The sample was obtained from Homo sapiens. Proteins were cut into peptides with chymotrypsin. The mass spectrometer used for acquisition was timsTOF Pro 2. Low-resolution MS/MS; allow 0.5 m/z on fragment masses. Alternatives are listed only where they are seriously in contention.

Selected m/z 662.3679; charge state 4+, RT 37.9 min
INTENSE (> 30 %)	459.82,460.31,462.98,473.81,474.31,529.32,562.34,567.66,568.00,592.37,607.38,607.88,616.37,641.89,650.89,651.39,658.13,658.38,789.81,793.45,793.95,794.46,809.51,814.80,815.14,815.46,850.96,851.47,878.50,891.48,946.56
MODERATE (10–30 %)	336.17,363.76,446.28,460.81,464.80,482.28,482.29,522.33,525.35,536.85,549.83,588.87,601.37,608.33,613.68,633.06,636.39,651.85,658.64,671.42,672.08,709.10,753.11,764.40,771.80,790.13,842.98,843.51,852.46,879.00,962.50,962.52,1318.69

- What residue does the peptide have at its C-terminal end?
  W, that is, tryptophan.

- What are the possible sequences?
  RPKIKGEHPGLSIGDVAKKLGEMW
Conf.: very high

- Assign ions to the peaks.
  336.17  y2 +MW
891.48  y7
446.28  y7²⁺
962.50  y8 +A
588.87  y10²⁺ +DV
850.96  y16²⁺
567.66  y16³⁺
613.68  y17³⁺ +H
809.51  b7
946.56  b8 +H
473.81  b8²⁺
607.38  b11²⁺ +PGL
650.89  b12²⁺ +S
793.45  b15²⁺ +IGD
842.98  b16²⁺ +V
878.50  b17²⁺ +A
815.14  b23³⁺
522.33  y4 or b9²⁺
658.13  prec-H2O⁴⁺

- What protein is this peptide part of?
  High mobility group protein B1 (HMGB1, P09429), residues 110 to 133.

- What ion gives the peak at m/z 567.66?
  m/z 567.66 is due to y16³⁺, that is, the last 16 residues (PGLSIGDVAKKLGEMW), charge 3+.

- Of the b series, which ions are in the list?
  b7, b8, b11, b12, b15, b16, b17 and b23.